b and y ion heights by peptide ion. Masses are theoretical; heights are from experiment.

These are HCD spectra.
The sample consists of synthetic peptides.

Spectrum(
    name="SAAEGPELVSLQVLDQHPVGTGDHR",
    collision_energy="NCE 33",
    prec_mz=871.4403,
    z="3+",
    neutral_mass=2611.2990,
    x=[159.076,175.119,230.114,312.178,359.156,642.295,666.326,741.364,779.890,836.432,838.417,879.948,929.482,975.476,986.013,986.024,1099.072,1103.534,1127.582,1218.561,1331.645,1558.772],
    i=[36,38,34,100,9,18,13,5,6,7,68,36,25,18,7,7,10,15,15,7,17,12],
    assignment=["b2","y1","b3","y2","b4","y6","y12^2+","y7","y14^2+","y15^2+","y8","y16^2+","y17^2+","y9","b19^2+","y18^2+","y20^2+","y10","y21^2+","y11","y12","y14"]
)

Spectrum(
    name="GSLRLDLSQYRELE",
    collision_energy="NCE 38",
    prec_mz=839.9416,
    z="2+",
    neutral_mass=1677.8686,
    x=[145.061,148.060,258.145,261.145,378.224,390.187,414.246,421.740,485.769,527.330,546.288,567.301,642.357,645.352,709.352,709.873,711.373,755.441,766.415,767.915,811.431,837.410,842.473,924.442,970.532,1037.526,1133.595,1152.553,1265.637],
    i=[5,16,5,13,3,2,36,3,2,6,10,2,100,36,15,28,7,22,13,5,2,11,21,35,39,79,9,40,38],
    assignment=["b2","y1","b3","y2","b7^2+","y3","b4","b8^2+","b9^2+","b5","y4","b10^2+","b6","b11^2+","y5","b12^2+","y11^2+","b7","b13^2+","y12^2+","y13^2+","y6","b8","y7","b9","y8","b10","y9","y10"]
)

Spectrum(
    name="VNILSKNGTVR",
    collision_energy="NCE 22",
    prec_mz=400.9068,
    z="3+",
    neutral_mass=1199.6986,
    x=[175.119,214.119,273.653,274.187,327.203,328.211,337.701,375.235,381.217,385.232,432.257,437.759,440.287,494.301,546.299,551.322,674.394,761.426,874.510],
    i=[2,42,1,2,8,2,6,2,49,1,7,76,1,100,14,80,2,9,3],
    assignment=["y1","b2","y5^2+","y2","b3","b6^2+","y6^2+","y3","y7^2+","b7^2+","y4","y8^2+","b4","y9^2+","y5","y10^2+","y6","y7","y8"]
)

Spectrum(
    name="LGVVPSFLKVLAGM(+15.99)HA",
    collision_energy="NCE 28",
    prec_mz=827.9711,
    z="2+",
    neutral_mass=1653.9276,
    x=[171.113,227.114,270.181,369.250,374.149,431.171,466.302,502.208,551.807,615.292,643.850,693.384,700.403,714.360,742.918,771.429,783.447,813.487,842.455,955.539,1040.650,1102.608,1153.734,1189.640,1224.771,1286.693,1385.761,1428.828],
    i=[3,11,69,21,2,7,2,9,1,6,100,23,3,5,4,3,7,4,6,6,3,3,5,5,3,73,2,3],
    assignment=["b2","y2","b3","b4","y3","y4","b5","y5","y10^2+","y6","y12^2+","y13^2+","b7","y7","y14^2+","y15^2+","b15^2+","b8","y8","y9","b10","y10","b11","y11","b12","y12","y13","b14"]
)

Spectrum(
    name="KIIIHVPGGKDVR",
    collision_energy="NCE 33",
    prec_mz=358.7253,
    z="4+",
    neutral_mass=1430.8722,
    x=[175.119,192.115,195.111,242.186,243.473,259.158,274.187,287.669,303.210,316.180,322.182,352.745,355.270,359.877,364.706,389.214,397.572,414.240,468.354,482.770,517.309,539.312,574.331,595.854,605.413,631.352,704.482,728.405,827.473,964.532],
    i=[25,1,1,1,7,1,100,4,10,13,10,1,5,4,60,27,2,5,10,5,2,2,10,1,11,43,1,41,5,1],
    assignment=["y1","y5^3+","y3^2+","b2","y7^3+","y4^2+","y2","y5^2+","b5^2+","y6^2+","y9^3+","b6^2+","b3","y10^3+","y7^2+","y3","y11^3+","y8^2+","b4","y9^2+","y4","y10^2+","y5","y11^2+","b5","y6","b6","y7","y8","y9"]
)

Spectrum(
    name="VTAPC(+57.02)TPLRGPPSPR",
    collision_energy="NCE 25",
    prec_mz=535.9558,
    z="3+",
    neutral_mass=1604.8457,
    x=[175.119,201.123,272.160,359.204,488.788,527.279,539.312,610.331,619.327,667.848,667.854,703.372,753.896],
    i=[1,13,1,1,3,1,4,1,9,100,100,86,42],
    assignment=["y1","b2","b3","y3","y9^2+","b10^2+","y10^2+","y6","y11^2+","b13^2+","y12^2+","y13^2+","y14^2+"]
)

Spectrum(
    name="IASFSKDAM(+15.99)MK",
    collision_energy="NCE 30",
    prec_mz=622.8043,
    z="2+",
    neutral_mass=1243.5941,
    x=[147.113,185.128,278.153,413.694,425.189,487.228,496.226,530.744,566.262,611.253,739.348,749.383,826.380,967.455,973.448,1060.480,1131.517],
    i=[42,74,17,6,8,22,22,99,100,23,27,6,49,5,34,56,17],
    assignment=["y1","b2","y2","y7^2+","y3","y8^2+","y4","y9^2+","y10^2+","y5","y6","b7","y7","b9","y8","y9","y10"]
)

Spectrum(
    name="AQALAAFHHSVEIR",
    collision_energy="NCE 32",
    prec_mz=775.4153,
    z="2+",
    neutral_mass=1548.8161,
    x=[175.119,200.103,271.140,288.203,384.224,417.246,439.236,455.261,512.770,516.314,526.298,548.288,583.807,603.346,640.349,673.367,675.867,739.897,740.405,810.426,877.464,947.485,1024.532,1034.517,1095.569,1133.585,1166.607,1262.628,1279.691,1350.728,1375.712],
    i=[22,70,100,54,16,11,15,11,9,8,11,18,22,37,22,6,33,4,75,15,72,11,60,5,64,5,81,15,17,31,4],
    assignment=["y1","b2","b3","y2","b4","y3","y7^2+","b5","y8^2+","y4","b6","y9^2+","y10^2+","y5","y11^2+","b7","y12^2+","y13^2+","y6","b8","y7","b9","y8","b10","y9","b11","y10","b12","y11","y12","b13"]
)

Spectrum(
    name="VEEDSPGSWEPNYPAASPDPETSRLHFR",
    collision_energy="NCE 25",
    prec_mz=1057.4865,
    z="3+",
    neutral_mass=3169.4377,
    x=[175.119,229.118,358.161,473.188,560.220,571.807,677.847,721.363,756.881,801.326,840.926,922.458,987.405,1028.006,1092.527,1116.448,1142.607,1185.567,1229.083,1257.594,1306.120,1349.636,1407.149,1471.671,1490.607],
    i=[1,13,3,3,9,43,15,20,7,6,53,7,7,100,34,11,14,24,7,15,82,15,14,15,7],
    assignment=["y1","b2","b3","b4","b5","y9^2+","y11^2+","y12^2+","y13^2+","b8","y15^2+","y16^2+","b9","y18^2+","y19^2+","b10","y9","y20^2+","y21^2+","y22^2+","y23^2+","y24^2+","y25^2+","y26^2+","b13"]
)

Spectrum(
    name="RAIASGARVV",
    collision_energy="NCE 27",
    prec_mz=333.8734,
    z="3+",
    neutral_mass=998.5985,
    x=[118.086,217.155,228.146,251.161,294.677,341.230,373.256,392.233,412.267,444.293,499.299,501.314,556.320,588.346,659.383],
    i=[10,3,33,2,5,100,17,10,72,35,4,91,4,61,6],
    assignment=["y1","y2","b2","y5^2+","y6^2+","b3","y3","b8^2+","b4","y4","b5","y5","b6","y6","y7"]
)

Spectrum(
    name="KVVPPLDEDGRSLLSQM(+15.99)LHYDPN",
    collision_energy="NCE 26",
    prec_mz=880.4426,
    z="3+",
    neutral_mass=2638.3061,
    x=[133.061,228.171,230.114,327.239,345.140,424.292,508.204,645.263,758.347,823.901,881.415,941.491,945.936,993.525,998.033,1059.992,1066.562,1108.518,1120.473,1157.044,1205.607,1206.579,1256.113],
    i=[9,16,65,84,14,4,3,10,4,12,82,3,4,7,5,5,9,19,4,100,14,34,7],
    assignment=["y1","b2","y2","b3","y3","b4","y4","y5","y6","y14^2+","y15^2+","b17^2+","y16^2+","b9","b18^2+","y18^2+","b19^2+","y19^2+","y9","y20^2+","b21^2+","y21^2+","y22^2+"]
)

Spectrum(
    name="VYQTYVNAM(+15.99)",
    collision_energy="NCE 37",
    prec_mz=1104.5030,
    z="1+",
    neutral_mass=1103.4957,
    x=[166.053,237.090,263.139,351.133,391.198,450.202,492.245,655.309],
    i=[67,56,100,17,43,3,30,4],
    assignment=["y1","y2","b2","y3","b3","y4","b4","b5"]
)

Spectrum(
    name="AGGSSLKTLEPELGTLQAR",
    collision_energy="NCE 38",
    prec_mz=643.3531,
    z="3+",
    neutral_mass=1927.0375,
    x=[129.066,175.119,186.087,246.156,273.119,360.151,374.215,473.235,487.299,492.777,521.282,588.346,601.330,645.368,702.378,758.452,815.462,887.495,944.505,984.547,1113.590,1170.600,1226.674,1327.722],
    i=[8,19,6,6,3,4,14,4,16,8,2,19,8,100,13,62,10,25,21,31,3,7,2,3],
    assignment=["b2","y1","b3","y2","b4","b5","y3","b6","y4","y9^2+","b11^2+","y5","b7","y6","b8","y7","b9","y8","b10","y9","y10","b12","y11","y12"]
)